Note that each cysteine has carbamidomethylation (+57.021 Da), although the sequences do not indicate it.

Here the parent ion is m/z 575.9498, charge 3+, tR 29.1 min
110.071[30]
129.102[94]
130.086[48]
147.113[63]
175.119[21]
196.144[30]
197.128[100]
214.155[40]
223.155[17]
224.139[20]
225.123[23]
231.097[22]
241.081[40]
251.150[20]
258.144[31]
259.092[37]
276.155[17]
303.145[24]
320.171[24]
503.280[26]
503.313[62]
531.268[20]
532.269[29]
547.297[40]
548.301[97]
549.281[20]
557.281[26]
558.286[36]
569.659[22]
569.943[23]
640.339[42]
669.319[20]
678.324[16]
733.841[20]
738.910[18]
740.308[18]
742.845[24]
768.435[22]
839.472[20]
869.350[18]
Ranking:
- QLEEEEEAKHNLEK | 0.99
Calculated mass: 1724.8217 Da | Intensity explained: 56% | From protein: Myosin-9 (MYH9, P35579) | Observed mass: 1724.828 Da | Stretches of unproven order: Q1-L2, N11-L12
Interpreted peaks: 110.071 is immonium H, 129.102 is y1-H2O, 130.086 is y1-NH3, 147.113 is y1, 214.155 is a2, 224.139 is b2-H2O, 225.123 is b2-NH3, 231.097 is int. EE-CO, 241.081 is int. EE-H2O, 258.144 is y2-H2O, 259.092 is int. EE, 276.155 is y2, 503.280 is y4, 549.281 is y9^2, 569.943 is precursor-H2O^3, 640.339 is y5, 669.319 is y11-H2O^2, 678.324 is y11^2, 733.841 is y12-H2O^2, 740.308 is b6-H2O, 742.845 is y12^2, 768.435 is y6, 839.472 is y7, 869.350 is b7-H2O

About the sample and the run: Sample origin: Homo sapiens. Sample details: clinical group: histologically normal; time: adult; material: CD8+ T cells; extract: basic reversed-phase peptide fractionation; method: basic reversed-phase fractionation, LTQ Orbitrap Elite; fraction: 10. Method used for fragmentation: HCD.